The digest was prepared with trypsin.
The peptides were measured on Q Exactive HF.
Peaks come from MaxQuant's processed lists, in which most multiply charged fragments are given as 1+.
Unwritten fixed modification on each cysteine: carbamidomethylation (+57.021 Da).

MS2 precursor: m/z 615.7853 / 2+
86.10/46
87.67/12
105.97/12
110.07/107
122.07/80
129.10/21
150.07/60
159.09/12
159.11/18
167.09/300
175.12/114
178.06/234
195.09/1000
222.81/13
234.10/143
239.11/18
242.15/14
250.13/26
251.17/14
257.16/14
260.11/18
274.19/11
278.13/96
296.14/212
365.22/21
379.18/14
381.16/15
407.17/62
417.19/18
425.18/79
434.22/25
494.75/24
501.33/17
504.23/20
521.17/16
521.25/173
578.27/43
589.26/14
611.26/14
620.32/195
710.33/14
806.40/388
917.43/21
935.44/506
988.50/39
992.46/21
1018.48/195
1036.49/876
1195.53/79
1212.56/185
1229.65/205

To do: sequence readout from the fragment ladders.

At charge 2+, a precursor m/z of 615.7853 gives a neutral mass of 1229.556 Da.

Here is the y series, read from the C-terminus and starting from water plus a proton (19.018):
y1 175.12: +156.10 = R
y2 274.19: +99.07 = V
y3 434.22: +160.03 = C(+57.02)
y4 521.25: +87.03 = S
y5 620.32: +99.07 = V
y6 806.40: +186.08 = W
y7 935.44: +129.04 = E
y8 1036.49: +101.05 = T
Gap between the last y ion and the whole peptide (MH+): 194.07 = possibly G + H (order not shown)

b-ion series, N-terminus onward, starting at 1.007 (a proton):
b2 195.09: +194.08 = possibly G + H (order not shown)
b3 296.14: +101.05 = T
b4 425.18: +129.04 = E
b5 611.26: +186.08 = W
b6 710.33: +99.07 = V

These singly charged ions give only part of the sequence: {194.08}TEWVSCVR.

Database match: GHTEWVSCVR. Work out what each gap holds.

GH weighs 194.080, for the gap of 194.08.
Total: 1229.561 Da calculated, 1229.556 Da from the precursor.

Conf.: very high, 99%
Labelled peaks: 110.07 imm H, 159.09 imm W, 167.09 a2, 175.12 y1, 195.09 b2, 239.11 int(HT), 257.16 y2-NH3, 274.19 y2, 278.13 b3-H2O, 296.14 b3, 407.17 b4-H2O, 417.19 y3-NH3, 425.18 b4, 434.22 y3, 504.23 y4-NH3, 521.25 y4, 578.27 y9-H2O(2+), 611.26 b5, 620.32 y5, 710.33 b6, 806.40 y6, 917.43 y7-H2O, 935.44 y7, 1018.48 y8-H2O, 1036.49 y8